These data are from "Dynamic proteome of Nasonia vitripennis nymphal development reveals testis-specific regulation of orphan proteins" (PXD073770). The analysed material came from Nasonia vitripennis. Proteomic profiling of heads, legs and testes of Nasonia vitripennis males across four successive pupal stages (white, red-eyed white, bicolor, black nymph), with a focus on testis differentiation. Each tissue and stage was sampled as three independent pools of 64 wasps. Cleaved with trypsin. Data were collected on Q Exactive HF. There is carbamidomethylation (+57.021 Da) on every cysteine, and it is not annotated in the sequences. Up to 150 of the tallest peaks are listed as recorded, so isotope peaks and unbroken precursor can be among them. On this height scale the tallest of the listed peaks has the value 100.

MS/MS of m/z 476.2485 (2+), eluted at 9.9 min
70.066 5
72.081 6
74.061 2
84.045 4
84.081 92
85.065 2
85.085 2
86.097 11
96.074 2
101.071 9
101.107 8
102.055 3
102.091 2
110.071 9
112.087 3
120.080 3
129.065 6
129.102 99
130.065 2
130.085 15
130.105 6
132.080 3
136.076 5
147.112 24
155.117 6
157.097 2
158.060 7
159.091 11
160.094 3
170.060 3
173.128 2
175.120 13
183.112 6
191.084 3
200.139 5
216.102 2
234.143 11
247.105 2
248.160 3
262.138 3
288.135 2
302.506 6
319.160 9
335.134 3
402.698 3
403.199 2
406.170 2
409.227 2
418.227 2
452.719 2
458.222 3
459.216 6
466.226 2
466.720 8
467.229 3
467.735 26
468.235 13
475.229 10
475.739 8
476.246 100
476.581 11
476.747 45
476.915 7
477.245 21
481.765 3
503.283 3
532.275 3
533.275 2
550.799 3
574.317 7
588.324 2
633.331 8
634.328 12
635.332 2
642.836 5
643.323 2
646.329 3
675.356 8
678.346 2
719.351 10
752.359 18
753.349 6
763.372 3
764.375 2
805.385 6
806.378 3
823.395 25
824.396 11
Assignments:
ion	m/z
y1 +K	147.112
y2 +D	262.138
y3 +G	319.160
y4 +V	418.227
y5 +N	532.275
y7 +GY	752.359
y8 +A	823.395
b2 +KA	200.139
b6	633.331
b8 +GD	805.385
y1-H2O	129.102
y1-NH3	130.085
y8-NH3	806.378
b2-NH3	183.112
a1	101.107
precursor-NH3(2+)	467.735
precursor(2+)	476.246
int. GYN	335.134
int. AGYN	406.170
imm. V	72.081
imm. K-NH3	84.081
imm. Y	136.076
imm. K-NH3 M+1	85.085
y1-H2O M+1	130.105
precursor-NH3(2+) M+1	468.235
precursor(2+) M+1	476.747
precursor(2+) M+2	477.245
y5 M+1	533.275
y8 M+1	824.396
Candidate: KAGYNVGDK
Confidence: very strong, 99%
Mods: none | Elemental formula: C41H66N12O14 | Theoretical neutral mass: 950.4821 Da | Share of listed intensity explained: 67% | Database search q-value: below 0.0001 | Protein match: Enoyl reductase (ER) domain-containing protein (100119905, A0A7M7HDZ6) | Measured neutral mass: 950.482 Da | Residues whose order the peaks leave open: G3-Y4